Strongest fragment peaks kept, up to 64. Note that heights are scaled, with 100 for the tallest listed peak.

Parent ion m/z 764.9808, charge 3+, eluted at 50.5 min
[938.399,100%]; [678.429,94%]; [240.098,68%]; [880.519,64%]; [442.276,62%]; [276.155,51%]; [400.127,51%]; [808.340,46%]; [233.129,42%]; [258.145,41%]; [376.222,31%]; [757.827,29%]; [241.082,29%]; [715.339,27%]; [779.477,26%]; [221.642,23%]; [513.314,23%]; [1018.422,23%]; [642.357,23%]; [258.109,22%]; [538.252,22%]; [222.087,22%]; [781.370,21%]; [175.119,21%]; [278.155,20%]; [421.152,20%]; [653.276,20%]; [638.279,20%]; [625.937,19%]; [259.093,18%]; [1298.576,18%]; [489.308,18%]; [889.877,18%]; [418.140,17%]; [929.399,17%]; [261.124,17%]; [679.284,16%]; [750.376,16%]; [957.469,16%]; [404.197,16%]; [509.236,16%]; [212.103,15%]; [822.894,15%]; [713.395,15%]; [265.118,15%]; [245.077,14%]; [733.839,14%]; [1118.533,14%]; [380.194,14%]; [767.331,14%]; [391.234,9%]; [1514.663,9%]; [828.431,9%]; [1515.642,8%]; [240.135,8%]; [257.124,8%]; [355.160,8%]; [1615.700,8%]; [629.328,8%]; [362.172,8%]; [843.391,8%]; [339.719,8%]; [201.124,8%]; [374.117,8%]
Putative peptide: EQC[Carbamidomethyl]PYTSEDEC[Carbamidomethyl]IKDFDEK, 0.99
Formula: C95H141N23O39S2 | Monoisotopic mass: 2291.9198 Da | Mass error: +0.3 ppm | Explained intensity: 45% | Bonds covered: 10 of 17 | From protein: Protein mono-ADP-ribosyltransferase PARP14 (PARP14, Q460N5) | Protein positions: 1453-1470 | Organism: Homo sapiens | Residues whose order the peaks leave open: E1-Q2, S7-E8, D9-I12, F15-D16, E17-K18
Fragment assignments: 938.399 -> y15(2+), 240.098 -> b2-H2O, 276.155 -> y2, 400.127 -> b3-H2O, 808.340 -> y13(2+), 258.145 -> y2-H2O, 757.827 -> y12(2+), 241.082 -> b2-NH3, 1018.422 -> y16(2+), 258.109 -> b2, 538.252 -> y4, 781.370 -> y6, 421.152 -> internal-C[Carbamidomethyl]PY, 653.276 -> y5, 625.937 -> y15(3+), 1298.576 -> y10, 889.877 -> y14(2+), 418.140 -> b3, 929.399 -> y15-H2O(2+), 679.284 -> y16(3+), 1615.700 -> y13, 362.172 -> internal-PYT, 374.117 -> internal-EDE

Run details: The biological material was derived from Homo sapiens. The peptides result from digestion with trypsin. Fragmentation type: HCD.